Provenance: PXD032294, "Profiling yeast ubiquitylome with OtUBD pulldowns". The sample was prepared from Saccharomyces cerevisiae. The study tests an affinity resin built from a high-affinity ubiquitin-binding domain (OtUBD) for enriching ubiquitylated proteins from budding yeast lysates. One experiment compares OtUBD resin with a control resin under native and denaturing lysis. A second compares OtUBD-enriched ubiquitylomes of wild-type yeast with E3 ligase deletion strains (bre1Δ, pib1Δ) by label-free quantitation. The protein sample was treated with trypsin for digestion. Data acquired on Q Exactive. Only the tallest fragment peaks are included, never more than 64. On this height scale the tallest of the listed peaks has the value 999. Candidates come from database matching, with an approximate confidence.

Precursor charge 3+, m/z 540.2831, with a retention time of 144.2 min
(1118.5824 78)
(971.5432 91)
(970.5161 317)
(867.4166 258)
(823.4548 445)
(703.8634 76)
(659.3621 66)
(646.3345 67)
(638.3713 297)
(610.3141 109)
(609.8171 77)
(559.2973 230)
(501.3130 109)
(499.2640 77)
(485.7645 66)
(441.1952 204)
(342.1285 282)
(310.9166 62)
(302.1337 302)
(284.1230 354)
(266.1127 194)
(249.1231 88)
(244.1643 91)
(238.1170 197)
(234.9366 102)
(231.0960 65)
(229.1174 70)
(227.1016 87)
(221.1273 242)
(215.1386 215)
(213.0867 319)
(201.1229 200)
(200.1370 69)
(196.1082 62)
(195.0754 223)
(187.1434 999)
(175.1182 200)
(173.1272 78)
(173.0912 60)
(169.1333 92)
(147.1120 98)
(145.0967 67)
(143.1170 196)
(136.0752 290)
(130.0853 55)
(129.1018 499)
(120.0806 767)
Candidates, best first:
* (ac)-STAVTFFGQHVLNR 99%
Formula: C73H111N21O21
Cleavages seen: 9 of 13
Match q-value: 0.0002
Protein match: NAD-capped RNA hydrolase NPY1 (NPY1, P53164)
Organism: Saccharomyces cerevisiae
Precursor neutral mass: 1617.827 Da
Residues the ladder does not order: S1-T2, G8-Q9, V11-N13
Fragment matches:
(1118.5824 78) unassigned
(971.5432 91) unassigned
(970.5161 317) y8
(867.4166 258) unassigned
(823.4548 445) y7
(703.8634 76) unassigned
(659.3621 66) y11^2
(646.3345 67) unassigned
(638.3713 297) y5
(610.3141 109) y10^2 iso1
(609.8171 77) y10^2
(559.2973 230) y9^2
(501.3130 109) y4
(499.2640 77) unassigned
(485.7645 66) y8^2
(441.1952 204) unassigned
(342.1285 282) unassigned
(310.9166 62) unassigned
(302.1337 302) b3
(284.1230 354) b3-H2O
(266.1127 194) unassigned
(249.1231 88) unassigned
(244.1643 91) unassigned
(238.1170 197) unassigned
(234.9366 102) unassigned
(231.0960 65) b2
(229.1174 70) unassigned
(227.1016 87) unassigned
(221.1273 242) unassigned
(215.1386 215) unassigned
(213.0867 319) b2-H2O
(201.1229 200) unassigned
(200.1370 69) unassigned
(196.1082 62) unassigned
(195.0754 223) unassigned
(187.1434 999) unassigned
(175.1182 200) y1
(173.1272 78) unassigned
(173.0912 60) unassigned
(169.1333 92) unassigned
(147.1120 98) unassigned
(145.0967 67) unassigned
(143.1170 196) unassigned
(136.0752 290) unassigned
(130.0853 55) unassigned
(129.1018 499) unassigned
(120.0806 767) Imm-F